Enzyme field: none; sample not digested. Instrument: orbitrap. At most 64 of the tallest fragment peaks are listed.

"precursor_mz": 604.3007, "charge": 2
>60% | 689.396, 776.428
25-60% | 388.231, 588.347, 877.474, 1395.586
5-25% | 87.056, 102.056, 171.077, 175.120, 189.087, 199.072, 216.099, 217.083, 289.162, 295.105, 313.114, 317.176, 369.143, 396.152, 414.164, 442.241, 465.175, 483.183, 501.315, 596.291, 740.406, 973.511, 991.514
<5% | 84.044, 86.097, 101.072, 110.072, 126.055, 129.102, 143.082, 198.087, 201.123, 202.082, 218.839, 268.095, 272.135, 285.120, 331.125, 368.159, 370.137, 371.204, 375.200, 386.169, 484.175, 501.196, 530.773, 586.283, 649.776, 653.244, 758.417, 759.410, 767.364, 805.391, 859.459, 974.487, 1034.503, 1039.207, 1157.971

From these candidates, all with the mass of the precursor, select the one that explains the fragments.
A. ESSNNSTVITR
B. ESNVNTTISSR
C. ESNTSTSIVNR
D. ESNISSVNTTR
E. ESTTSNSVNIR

Select C (ESNTSTSIVNR).

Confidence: very high, 99%
Fragment matches: 776.428 is y_7, 689.396 is y_6, 588.347 is y_5, 877.474 is y_8, 388.231 is y_3, 414.164 is b_4-18, 991.514 is y_9, 501.315 is y_4, 175.120 is y_1, 313.114 is b_3-18, 289.162 is y_2, 199.072 is b_2-18, 87.056 is immonium N, 973.511 is y_9-18, 216.099 is NT internal, 189.087 is a_2, 217.083 is b_2, 102.056 is a_1, 974.487 is y_9-17, 501.196 is b_5-18, 758.417 is y_7-18, 84.044 is immonium E-18, 331.125 is b_3, 272.135 is y_2-17, 86.097 is immonium L/I, 198.087 is NT-18 internal, 859.459 is y_8-18, 202.082 is SN internal, 530.773 is y_10-18^2+, 371.204 is y_3-17, 201.123 is SI internal